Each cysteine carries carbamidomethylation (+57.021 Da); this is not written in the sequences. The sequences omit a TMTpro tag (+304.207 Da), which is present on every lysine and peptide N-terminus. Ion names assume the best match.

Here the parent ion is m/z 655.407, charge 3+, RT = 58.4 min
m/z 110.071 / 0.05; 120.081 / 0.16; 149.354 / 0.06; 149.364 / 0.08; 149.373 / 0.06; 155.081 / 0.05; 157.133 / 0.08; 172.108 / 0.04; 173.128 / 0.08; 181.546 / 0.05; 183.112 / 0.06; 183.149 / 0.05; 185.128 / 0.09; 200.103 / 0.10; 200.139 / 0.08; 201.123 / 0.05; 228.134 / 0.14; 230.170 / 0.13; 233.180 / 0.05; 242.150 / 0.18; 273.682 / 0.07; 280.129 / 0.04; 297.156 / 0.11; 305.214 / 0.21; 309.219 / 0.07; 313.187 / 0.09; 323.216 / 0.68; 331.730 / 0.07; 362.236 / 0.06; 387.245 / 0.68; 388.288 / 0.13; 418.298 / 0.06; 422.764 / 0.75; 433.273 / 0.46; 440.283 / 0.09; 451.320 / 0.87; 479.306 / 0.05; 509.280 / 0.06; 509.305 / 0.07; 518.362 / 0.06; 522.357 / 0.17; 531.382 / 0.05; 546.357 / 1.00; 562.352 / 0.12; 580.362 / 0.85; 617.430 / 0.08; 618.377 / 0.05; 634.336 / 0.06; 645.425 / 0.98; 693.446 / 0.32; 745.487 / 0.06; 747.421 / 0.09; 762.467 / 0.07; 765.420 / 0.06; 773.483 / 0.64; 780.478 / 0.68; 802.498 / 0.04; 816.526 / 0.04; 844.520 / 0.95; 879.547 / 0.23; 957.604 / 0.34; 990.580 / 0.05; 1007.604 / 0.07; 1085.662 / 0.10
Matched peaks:
- 451.320: y1
- 580.362: y2
- 693.446: y3
- 780.478: y4
- 879.547: y5
- 1007.604: y6
- 433.273: b1
- 546.357: b2
- 645.425: b3
- 773.483: b4
- 844.520: b5
- 957.604: b6
- 1085.662: b7
- 562.352: y2-H2O
- 762.467: y4-H2O
- 990.580: y6-NH3
- 518.362: a2
- 617.430: a3
- 745.487: a4
- 816.526: a5
- 157.133: internal-AL-CO
- 172.108: internal-QA-CO
- 173.128: internal-SL-CO
- 183.112: internal-SL-H2O
- 185.128: internal-AL
- 200.103: internal-QA
- 200.139: internal-VQ-CO
- 201.123: internal-SL
- 228.134: internal-VQ
- 242.150: internal-LQ
- 313.187: internal-QAL
- 305.214: cleaved tag
Proposed peptide: QLVQALQVSLEK, 99%
Modified residues: only the fixed ones
Elemental formula: C76[13C]14H156N18[15N]4O25
Monoisotopic mass: 1963.1963 Da
Explained intensity: 68%
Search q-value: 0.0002
Species: Mus musculus
Measured neutral mass: 1963.199 Da
Stretches of unproven order: none

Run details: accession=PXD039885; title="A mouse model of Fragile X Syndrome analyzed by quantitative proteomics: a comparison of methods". The biological source of the sample is Mus musculus. Sample details: material: cerebellum; tmt mix: wild type and Fmr1 knockout. The peptides come from proteins digested with trypsin. Spectra were acquired by HCD fragmentation; the instrument was Orbitrap Eclipse.